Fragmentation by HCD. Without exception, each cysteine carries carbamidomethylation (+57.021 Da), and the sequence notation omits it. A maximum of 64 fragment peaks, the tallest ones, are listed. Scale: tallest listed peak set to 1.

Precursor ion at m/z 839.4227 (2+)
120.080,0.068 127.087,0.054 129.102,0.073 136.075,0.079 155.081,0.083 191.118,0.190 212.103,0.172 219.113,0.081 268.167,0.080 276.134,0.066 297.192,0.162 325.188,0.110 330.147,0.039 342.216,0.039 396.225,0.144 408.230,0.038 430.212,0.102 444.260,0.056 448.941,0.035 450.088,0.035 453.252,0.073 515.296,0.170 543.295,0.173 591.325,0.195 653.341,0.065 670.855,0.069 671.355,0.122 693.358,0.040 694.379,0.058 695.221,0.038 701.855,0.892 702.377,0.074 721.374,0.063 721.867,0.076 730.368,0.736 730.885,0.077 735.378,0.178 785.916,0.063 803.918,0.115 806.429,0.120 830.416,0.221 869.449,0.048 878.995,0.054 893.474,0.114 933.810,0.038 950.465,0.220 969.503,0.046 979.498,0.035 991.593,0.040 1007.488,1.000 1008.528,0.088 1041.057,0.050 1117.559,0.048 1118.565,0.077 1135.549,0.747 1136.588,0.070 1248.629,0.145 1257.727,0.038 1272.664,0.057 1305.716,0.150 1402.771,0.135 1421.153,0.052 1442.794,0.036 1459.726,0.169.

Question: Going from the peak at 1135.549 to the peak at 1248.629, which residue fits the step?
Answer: The interval measures 113.080 and matches leucine or isoleucine (L/I), residue mass 113.084.

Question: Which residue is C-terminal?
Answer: Threonine, symbol T.

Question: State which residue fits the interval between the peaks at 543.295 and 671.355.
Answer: The residue matching the gap of 128.060 is glutamine (Q), residue mass 128.059.

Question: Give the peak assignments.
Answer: 591.325 y5, 735.378 y7, 806.429 y8, 950.465 y10, 1007.488 y11, 1135.549 y12, 1248.629 y13, 653.341 y14++, 701.855 y15++, 1459.726 y16, 730.368 y16++, 219.113 b2, 276.134 b3, 430.212 b5, 543.295 b6, 671.355 b7, 721.374 y16-H2O++, 721.867 y16-NH3++, 191.118 a2, 515.296 a6, 830.416 parent-H2O++, 127.087 int GP-CO, 155.081 int GP, 212.103 int GPG, 268.167 int PGL, 325.188 int GPGL, 396.225 int PGLQ, 120.080 imm F

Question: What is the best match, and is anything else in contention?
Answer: AFGPGLQGGSAGSPARFT (99%)

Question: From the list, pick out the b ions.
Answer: b2, b3, b5, b6 and b7.